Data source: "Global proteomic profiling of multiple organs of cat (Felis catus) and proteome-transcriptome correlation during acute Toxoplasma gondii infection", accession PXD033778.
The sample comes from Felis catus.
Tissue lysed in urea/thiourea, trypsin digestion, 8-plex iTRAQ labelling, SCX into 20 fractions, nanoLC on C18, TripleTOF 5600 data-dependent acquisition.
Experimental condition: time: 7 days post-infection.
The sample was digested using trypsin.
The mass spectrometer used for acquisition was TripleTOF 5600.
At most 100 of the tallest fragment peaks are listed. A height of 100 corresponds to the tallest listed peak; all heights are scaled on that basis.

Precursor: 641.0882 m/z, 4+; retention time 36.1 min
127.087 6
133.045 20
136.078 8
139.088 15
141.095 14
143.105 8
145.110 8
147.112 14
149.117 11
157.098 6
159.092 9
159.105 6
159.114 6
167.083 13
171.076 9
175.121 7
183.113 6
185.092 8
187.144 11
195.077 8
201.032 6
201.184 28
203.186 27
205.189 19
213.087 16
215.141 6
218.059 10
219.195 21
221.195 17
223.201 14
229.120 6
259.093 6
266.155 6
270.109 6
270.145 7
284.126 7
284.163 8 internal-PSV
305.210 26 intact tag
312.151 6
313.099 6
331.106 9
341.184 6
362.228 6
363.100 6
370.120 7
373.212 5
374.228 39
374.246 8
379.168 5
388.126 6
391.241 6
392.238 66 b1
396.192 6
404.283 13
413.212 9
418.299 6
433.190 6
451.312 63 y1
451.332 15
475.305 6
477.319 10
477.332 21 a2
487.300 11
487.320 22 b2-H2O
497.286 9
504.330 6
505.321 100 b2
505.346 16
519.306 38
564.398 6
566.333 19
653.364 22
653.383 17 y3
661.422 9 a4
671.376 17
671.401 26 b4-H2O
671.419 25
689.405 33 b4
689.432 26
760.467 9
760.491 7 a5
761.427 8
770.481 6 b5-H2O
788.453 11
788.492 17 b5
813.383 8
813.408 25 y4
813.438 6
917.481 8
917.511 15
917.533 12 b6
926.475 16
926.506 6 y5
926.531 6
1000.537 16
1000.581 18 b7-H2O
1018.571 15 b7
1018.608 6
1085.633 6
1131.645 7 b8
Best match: [iTRAQ8plex]-SLPSVETLGC[Carbamidomethyl]TSVIC[Carbamidomethyl]SDK[iTRAQ8plex] (confident, 99%)
Modifications: an iTRAQ 8-plex tag on the N-terminus, carbamidomethylation on C10, carbamidomethylation on C15 and an iTRAQ 8-plex tag on K18
Calculated mass: 2560.3338 Da
Error: -3.9 ppm
Matched intensity: 36%
Order taken from the database: P3-S4, G9-V13, S16-D17